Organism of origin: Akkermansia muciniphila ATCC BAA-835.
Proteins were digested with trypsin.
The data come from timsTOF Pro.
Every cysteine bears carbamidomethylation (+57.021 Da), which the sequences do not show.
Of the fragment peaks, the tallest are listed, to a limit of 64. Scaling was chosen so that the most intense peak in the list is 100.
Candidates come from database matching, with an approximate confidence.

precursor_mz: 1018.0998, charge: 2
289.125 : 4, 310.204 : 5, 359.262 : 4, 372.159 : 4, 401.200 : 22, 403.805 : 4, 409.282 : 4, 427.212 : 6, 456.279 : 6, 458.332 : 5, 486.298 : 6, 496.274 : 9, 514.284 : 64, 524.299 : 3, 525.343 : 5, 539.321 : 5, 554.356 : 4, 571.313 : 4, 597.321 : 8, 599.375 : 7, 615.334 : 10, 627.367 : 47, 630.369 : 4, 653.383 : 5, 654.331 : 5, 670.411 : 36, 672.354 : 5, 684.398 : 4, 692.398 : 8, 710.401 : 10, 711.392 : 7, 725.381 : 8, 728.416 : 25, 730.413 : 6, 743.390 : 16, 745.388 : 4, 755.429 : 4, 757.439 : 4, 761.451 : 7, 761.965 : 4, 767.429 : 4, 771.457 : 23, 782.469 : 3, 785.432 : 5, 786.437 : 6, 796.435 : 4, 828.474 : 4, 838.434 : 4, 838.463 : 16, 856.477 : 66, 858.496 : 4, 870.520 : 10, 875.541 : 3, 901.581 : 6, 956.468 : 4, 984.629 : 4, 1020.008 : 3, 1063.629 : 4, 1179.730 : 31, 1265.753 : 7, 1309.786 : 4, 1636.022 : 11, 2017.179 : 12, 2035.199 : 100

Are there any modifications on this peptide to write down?
No reportable modification.

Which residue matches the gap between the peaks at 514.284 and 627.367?
Observed difference: 113.083. Matching residue: leucine or isoleucine (L/I). Residue mass: 113.084.

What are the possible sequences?
TGEIILTGAPVIVTPDVIVK [99%]

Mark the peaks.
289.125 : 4 n/a, 310.204 : 5 n/a, 359.262 : 4 y3, 372.159 : 4 n/a, 401.200 : 22 b4, 403.805 : 4 n/a, 409.282 : 4 n/a, 427.212 : 6 n/a, 456.279 : 6 n/a, 458.332 : 5 y4, 486.298 : 6 n/a, 496.274 : 9 b5-H2O, 514.284 : 64 b5, 524.299 : 3 n/a, 525.343 : 5 n/a, 539.321 : 5 n/a, 554.356 : 4 n/a, 571.313 : 4 n/a, 597.321 : 8 n/a, 599.375 : 7 a6, 615.334 : 10 n/a, 627.367 : 47 b6, 630.369 : 4 n/a, 653.383 : 5 y6-NH3, 654.331 : 5 n/a, 670.411 : 36 y6, 672.354 : 5 n/a, 684.398 : 4 n/a, 692.398 : 8 n/a, 710.401 : 10 b7-H2O, 711.392 : 7 n/a, 725.381 : 8 n/a, 728.416 : 25 b7, 730.413 : 6 n/a, 743.390 : 16 n/a, 745.388 : 4 n/a, 755.429 : 4 n/a, 757.439 : 4 a8, 761.451 : 7 y15²⁺, 761.965 : 4 n/a, 767.429 : 4 b8-H2O, 771.457 : 23 y7, 782.469 : 3 n/a, 785.432 : 5 b8, 786.437 : 6 n/a, 796.435 : 4 n/a, 828.474 : 4 a9, 838.434 : 4 n/a, 838.463 : 16 b9-H2O, 856.477 : 66 b9, 858.496 : 4 n/a, 870.520 : 10 y8, 875.541 : 3 n/a, 901.581 : 6 n/a, 956.468 : 4 n/a, 984.629 : 4 n/a, 1020.008 : 3 n/a, 1063.629 : 4 n/a, 1179.730 : 31 y11, 1265.753 : 7 n/a, 1309.786 : 4 n/a, 1636.022 : 11 n/a, 2017.179 : 12 n/a, 2035.199 : 100 precursor

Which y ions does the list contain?
y3, y4, y6, y7, y8, y11 and y15.

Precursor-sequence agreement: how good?
We calculate m/z 1018.1061, so the error is -6.2 ppm.

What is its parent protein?
Organic solvent tolerance-like N-terminal domain-containing protein (Amuc_0678, B2UPY0), residues 255 to 274.